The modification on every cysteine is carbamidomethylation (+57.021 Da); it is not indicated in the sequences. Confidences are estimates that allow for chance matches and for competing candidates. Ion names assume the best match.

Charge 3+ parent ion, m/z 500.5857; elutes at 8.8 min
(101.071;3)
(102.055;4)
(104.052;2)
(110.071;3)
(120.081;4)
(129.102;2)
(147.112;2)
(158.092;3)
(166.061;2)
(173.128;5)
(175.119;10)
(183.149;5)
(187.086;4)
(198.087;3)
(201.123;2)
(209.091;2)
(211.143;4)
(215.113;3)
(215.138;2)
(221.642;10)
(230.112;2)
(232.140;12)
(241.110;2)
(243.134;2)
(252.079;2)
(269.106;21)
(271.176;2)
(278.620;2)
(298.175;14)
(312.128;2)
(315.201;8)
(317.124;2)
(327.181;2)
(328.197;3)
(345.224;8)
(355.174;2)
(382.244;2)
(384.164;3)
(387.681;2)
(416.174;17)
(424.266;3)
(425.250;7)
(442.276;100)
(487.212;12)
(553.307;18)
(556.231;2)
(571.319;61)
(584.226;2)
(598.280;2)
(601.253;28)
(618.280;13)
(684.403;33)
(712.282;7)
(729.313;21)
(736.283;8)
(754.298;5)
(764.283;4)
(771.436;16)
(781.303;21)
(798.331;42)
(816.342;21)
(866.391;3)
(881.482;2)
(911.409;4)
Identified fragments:
442.276 → y4
571.319 → y5
798.331 → b7-18
684.403 → y6
601.253 → b5
816.342 → b7
269.106 → b2
729.313 → b6
553.307 → y5-18
416.174 → b3
771.436 → y7
232.140 → y2
487.212 → b4
175.119 → y1
221.642 → y4(2+)
345.224 → y3
425.250 → y4-17
712.282 → b6-17
173.128 → internal-SI-28
183.149 → internal-PL-28
102.055 → immonium E
911.409 → b8-18
120.081 → immonium F
211.143 → internal-PL
110.071 → immonium H
424.266 → y4-18
101.071 → immonium Q
328.197 → y3-17
215.113 → y2-17
158.092 → y1-17
881.482 → y8-18
215.138 → internal-IE-28
243.134 → internal-IE
201.123 → internal-SI
104.052 → immonium M
241.110 → a2
584.226 → b5-17
Sequence: MHFANQSIEPLGR 99%
Modified residues: none; Formula: C65H102N20O19S; Monoisotopic mass: 1498.7351 Da; Intensity explained: 81%; Bond coverage: 11 of 12; Precursor neutral mass: 1498.735 Da; Order taken from the database: M1-H2

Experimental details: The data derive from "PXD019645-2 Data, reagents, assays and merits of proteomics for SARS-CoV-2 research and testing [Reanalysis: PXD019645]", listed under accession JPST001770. The protease here was trypsin. Acquired on Orbitrap Fusion Lumos.